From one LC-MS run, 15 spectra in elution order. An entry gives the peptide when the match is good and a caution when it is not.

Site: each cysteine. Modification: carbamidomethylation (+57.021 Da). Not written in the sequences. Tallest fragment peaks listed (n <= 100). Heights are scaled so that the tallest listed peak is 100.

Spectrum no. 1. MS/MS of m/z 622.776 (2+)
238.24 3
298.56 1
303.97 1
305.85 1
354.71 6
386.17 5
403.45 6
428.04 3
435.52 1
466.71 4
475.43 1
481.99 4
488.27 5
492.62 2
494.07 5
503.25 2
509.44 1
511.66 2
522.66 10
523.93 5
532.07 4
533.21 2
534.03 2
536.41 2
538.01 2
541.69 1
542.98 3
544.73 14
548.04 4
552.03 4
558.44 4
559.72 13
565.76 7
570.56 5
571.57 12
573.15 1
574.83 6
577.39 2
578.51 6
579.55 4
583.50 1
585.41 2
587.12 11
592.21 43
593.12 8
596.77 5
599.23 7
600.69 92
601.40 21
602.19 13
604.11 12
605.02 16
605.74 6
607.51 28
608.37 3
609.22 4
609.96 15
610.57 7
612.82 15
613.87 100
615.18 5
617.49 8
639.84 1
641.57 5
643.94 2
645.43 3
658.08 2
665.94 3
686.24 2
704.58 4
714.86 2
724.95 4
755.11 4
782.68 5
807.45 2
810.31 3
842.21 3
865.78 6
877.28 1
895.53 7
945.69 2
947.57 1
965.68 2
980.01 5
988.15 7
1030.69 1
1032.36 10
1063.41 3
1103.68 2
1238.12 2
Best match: unassigned

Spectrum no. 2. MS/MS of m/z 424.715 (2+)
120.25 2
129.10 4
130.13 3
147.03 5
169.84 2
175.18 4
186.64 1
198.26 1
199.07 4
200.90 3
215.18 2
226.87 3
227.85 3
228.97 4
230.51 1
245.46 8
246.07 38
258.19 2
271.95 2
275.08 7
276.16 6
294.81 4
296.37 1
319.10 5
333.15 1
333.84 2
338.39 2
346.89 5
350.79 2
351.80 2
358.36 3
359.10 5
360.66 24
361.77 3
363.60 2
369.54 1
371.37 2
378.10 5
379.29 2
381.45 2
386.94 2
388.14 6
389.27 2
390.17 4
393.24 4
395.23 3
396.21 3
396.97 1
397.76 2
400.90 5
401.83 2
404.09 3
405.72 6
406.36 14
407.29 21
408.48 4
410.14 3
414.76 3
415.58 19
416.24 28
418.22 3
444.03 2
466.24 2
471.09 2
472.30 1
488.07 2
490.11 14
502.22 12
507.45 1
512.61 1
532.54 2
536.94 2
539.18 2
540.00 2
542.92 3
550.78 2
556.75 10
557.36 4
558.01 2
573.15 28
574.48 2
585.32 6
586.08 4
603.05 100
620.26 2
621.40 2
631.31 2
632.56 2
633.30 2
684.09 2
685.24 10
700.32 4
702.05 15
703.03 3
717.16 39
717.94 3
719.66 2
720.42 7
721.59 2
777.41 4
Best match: MNIEDVK, medium
Peak assignments:
y_1: 147.03
y_4: 490.11
y_4 2+: 245.46
y_6: 717.16
b_4: 488.07
b_6: 702.05
b_6-NH3: 685.24
y_2 or b_2: 246.07
y_5 or b_5: 603.05
parent-H2O 2+: 415.58
b_6 iso1: 703.03

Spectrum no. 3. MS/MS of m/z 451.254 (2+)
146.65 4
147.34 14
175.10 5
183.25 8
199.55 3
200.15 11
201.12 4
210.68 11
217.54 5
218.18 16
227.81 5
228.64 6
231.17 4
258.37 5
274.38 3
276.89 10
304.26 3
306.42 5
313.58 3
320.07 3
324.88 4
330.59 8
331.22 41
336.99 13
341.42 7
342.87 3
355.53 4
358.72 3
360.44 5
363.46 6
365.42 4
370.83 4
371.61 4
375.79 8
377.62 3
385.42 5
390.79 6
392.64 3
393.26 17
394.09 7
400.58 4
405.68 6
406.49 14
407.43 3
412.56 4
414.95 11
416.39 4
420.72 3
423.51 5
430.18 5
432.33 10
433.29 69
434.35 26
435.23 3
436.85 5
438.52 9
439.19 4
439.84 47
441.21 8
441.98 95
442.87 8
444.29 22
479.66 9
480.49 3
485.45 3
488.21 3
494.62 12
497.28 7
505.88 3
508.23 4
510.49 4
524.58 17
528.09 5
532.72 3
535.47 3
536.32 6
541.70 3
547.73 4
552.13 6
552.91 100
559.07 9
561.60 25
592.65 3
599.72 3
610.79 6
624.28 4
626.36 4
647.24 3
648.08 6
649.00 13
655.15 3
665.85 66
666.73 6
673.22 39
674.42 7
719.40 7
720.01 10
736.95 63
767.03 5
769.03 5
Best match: EVNDILAK, medium
Peak assignments:
y_2: 218.18
y_3: 331.22
y_4: 444.29
y_6: 673.22
y_2-H2O: 200.15
parent-H2O 2+: 441.98
y_6 iso1: 674.42

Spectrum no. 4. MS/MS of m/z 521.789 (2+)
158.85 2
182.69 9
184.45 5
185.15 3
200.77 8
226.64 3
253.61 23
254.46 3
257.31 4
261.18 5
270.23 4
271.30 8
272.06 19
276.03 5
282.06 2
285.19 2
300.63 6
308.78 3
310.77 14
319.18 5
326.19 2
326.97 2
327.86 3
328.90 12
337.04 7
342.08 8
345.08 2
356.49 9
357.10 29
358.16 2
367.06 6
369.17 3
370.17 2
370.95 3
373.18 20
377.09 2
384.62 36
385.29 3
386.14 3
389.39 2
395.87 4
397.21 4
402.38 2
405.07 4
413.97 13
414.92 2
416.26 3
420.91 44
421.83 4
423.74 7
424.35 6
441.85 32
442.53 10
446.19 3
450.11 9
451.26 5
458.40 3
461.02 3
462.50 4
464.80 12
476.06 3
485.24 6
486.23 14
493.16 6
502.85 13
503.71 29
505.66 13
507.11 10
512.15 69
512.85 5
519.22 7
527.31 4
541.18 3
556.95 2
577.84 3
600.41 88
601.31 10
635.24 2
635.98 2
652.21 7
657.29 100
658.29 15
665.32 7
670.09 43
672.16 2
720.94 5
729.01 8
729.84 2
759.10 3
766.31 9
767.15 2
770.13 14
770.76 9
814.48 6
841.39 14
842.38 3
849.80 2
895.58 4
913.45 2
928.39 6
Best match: no peptide assigned

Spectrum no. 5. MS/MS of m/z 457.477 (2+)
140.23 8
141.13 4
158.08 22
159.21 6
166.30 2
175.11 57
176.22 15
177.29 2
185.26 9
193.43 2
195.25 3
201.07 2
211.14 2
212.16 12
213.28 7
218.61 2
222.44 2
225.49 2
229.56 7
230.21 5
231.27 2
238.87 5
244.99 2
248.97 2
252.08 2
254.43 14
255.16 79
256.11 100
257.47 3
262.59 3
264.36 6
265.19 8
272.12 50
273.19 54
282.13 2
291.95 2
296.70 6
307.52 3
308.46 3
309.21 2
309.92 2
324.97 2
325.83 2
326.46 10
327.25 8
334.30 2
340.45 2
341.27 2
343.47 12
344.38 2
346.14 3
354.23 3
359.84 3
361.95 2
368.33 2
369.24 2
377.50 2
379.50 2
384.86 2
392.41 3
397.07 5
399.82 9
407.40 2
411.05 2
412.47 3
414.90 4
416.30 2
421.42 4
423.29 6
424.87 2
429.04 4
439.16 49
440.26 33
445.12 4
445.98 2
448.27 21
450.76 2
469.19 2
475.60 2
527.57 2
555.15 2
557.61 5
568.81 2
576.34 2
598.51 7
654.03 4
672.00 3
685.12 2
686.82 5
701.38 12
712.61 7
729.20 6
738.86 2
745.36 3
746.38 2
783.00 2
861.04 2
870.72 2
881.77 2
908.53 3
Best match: unassigned

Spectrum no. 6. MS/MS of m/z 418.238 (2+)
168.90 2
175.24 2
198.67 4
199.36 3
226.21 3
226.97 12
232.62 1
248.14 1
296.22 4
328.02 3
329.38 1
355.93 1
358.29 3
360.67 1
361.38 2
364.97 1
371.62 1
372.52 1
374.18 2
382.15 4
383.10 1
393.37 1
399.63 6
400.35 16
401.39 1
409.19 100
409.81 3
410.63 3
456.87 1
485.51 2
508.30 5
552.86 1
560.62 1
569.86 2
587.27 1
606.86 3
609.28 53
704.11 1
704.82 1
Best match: ILTFGER, very low
Peak assignments:
y_4: 508.30
y_5: 609.28
b_2: 226.97
a_2: 199.36
parent-H2O 2+: 409.19

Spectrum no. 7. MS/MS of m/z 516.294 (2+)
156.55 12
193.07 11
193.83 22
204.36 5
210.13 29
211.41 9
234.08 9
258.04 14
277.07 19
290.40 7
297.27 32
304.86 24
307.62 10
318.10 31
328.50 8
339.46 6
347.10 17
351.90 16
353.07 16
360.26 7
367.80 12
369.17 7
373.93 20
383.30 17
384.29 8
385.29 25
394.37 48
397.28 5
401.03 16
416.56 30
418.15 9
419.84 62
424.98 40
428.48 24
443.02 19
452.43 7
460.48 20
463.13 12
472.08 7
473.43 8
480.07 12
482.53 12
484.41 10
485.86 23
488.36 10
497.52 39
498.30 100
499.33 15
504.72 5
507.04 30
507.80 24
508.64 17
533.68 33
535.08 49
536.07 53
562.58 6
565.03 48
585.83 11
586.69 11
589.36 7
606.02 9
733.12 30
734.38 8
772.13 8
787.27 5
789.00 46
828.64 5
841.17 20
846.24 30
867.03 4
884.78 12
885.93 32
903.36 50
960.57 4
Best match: AGGGSLESILK, medium
Peak assignments:
y_5: 589.36
y_7: 789.00
y_8: 846.24
y_9: 903.36
y_9 2+: 452.43
y_10: 960.57
b_6: 443.02
b_9: 772.13
b_6-H2O: 424.98
parent-H2O 2+: 507.04

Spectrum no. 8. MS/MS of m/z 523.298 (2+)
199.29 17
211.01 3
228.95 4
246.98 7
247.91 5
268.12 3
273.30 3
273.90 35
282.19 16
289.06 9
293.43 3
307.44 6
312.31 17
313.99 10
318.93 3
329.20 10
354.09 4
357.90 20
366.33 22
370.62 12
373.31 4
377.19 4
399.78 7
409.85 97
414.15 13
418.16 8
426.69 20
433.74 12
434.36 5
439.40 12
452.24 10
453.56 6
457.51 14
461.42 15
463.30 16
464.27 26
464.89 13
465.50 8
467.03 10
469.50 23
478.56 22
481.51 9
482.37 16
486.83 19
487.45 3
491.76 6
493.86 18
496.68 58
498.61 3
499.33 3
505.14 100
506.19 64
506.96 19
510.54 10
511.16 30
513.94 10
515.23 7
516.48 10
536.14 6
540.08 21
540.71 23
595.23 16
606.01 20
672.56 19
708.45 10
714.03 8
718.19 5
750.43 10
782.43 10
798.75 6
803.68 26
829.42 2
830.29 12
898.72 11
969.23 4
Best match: no confident match

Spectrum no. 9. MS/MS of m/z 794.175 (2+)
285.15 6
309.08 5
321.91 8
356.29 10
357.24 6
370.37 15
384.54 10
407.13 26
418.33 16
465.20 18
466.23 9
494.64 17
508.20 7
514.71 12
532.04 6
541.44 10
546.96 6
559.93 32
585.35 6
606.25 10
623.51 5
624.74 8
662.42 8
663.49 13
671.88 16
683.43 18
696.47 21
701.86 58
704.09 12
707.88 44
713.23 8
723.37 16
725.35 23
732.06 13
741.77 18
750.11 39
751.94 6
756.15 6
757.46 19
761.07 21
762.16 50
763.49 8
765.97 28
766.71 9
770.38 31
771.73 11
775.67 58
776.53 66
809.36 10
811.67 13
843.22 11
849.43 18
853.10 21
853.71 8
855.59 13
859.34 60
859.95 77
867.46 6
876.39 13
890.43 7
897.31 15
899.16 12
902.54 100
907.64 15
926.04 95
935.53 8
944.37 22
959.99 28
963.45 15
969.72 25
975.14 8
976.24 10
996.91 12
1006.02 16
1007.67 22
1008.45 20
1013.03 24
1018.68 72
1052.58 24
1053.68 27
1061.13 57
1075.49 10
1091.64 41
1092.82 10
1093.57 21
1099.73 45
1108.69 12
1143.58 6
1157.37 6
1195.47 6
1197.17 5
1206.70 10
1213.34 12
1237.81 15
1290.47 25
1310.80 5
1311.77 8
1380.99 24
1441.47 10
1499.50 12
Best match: no reliable match

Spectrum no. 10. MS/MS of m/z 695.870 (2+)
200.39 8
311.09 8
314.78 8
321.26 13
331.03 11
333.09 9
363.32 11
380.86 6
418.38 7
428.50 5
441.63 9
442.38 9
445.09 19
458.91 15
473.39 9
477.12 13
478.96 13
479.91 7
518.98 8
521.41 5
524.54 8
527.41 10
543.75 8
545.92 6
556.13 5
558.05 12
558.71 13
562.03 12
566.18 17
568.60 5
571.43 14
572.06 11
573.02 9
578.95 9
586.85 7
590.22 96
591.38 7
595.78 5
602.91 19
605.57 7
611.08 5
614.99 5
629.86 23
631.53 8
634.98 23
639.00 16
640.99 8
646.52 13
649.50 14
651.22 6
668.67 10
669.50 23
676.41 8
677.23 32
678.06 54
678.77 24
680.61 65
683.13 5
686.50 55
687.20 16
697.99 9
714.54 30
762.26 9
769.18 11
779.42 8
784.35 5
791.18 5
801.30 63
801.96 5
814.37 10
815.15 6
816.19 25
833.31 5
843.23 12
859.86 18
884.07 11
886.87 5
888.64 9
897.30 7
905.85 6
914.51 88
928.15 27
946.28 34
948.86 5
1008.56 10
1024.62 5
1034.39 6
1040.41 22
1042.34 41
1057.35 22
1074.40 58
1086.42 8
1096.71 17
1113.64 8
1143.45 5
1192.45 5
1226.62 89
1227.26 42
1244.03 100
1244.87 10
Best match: no reliable match

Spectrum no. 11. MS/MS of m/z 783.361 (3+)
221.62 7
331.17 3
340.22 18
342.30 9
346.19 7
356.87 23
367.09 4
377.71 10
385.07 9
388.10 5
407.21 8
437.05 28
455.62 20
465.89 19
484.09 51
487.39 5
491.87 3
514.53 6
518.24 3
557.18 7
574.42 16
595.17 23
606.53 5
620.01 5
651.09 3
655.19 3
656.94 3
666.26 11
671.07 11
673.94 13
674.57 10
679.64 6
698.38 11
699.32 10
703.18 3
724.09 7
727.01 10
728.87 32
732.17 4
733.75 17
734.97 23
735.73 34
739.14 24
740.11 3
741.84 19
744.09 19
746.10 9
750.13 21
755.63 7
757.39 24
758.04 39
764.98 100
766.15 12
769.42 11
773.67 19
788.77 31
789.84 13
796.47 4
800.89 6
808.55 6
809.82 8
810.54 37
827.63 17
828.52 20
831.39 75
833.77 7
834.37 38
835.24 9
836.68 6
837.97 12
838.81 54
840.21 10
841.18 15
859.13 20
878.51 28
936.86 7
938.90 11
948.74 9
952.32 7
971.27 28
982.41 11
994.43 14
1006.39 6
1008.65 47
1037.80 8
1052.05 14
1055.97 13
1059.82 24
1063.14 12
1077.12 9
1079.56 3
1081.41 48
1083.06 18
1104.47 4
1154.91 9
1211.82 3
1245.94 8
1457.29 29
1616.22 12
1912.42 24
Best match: none found

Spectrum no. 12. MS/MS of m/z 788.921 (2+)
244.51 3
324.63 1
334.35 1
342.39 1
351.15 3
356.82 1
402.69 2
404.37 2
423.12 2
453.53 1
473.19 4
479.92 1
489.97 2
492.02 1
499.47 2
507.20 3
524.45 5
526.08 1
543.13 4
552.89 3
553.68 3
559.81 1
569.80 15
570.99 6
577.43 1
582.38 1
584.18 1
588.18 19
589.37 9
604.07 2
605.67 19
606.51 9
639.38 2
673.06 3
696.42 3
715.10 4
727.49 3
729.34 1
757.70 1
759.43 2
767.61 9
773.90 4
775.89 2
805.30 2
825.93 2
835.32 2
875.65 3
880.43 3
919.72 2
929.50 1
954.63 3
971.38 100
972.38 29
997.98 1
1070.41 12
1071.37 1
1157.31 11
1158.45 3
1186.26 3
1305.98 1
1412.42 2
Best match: none found

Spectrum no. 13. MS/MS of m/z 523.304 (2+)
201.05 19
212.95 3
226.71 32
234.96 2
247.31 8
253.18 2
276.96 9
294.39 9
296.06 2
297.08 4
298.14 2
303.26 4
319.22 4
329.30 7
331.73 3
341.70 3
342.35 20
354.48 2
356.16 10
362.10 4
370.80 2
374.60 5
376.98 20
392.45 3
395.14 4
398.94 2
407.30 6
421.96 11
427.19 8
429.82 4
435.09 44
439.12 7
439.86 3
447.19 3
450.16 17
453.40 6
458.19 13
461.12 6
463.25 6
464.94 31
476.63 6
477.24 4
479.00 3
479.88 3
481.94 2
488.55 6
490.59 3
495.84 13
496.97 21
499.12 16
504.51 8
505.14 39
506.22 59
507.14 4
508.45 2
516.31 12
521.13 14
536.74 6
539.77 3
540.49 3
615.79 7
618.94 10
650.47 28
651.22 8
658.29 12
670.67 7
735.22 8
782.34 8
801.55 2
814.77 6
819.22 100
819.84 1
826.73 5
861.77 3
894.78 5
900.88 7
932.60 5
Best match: no confident match

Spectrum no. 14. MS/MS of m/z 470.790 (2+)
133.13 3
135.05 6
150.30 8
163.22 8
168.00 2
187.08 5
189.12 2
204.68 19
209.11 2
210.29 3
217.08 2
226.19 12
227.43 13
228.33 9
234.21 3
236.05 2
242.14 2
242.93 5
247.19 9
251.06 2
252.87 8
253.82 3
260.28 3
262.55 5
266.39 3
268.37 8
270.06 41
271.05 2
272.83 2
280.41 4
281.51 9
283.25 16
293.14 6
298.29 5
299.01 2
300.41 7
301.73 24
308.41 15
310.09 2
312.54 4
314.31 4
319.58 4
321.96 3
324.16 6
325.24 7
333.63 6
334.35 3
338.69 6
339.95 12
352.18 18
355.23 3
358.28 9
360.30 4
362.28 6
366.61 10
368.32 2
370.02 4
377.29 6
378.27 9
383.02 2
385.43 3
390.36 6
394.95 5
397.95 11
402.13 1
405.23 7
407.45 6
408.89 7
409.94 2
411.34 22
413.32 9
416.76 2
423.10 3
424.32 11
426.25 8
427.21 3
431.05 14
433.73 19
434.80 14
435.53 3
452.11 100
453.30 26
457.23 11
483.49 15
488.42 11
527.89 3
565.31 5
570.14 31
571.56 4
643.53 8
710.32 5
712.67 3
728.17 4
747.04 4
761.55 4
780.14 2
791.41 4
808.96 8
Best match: unknown

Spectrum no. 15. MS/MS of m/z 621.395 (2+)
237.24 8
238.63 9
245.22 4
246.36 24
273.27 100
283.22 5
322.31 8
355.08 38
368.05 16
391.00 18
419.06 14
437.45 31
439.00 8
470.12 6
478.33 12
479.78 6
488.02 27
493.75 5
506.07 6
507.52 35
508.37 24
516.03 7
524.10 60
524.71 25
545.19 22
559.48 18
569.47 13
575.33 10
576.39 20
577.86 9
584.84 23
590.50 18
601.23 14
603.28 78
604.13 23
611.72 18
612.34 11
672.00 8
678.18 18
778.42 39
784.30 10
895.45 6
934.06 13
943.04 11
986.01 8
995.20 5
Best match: no confident match

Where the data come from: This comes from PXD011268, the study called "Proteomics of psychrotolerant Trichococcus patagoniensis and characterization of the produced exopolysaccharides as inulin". Source species: Trichococcus patagoniensis. Sample details: strain: DSM 18806T; material: cells; treatment: growth at 30 °C; extract: French press lysate, in-gel tryptic digest; fraction: gel slice d. Enzyme used for proteolysis: trypsin. The instrument was LTQ Orbitrap, and the fragmentation method was CID. Expect fragment mass errors of up to 0.5 m/z.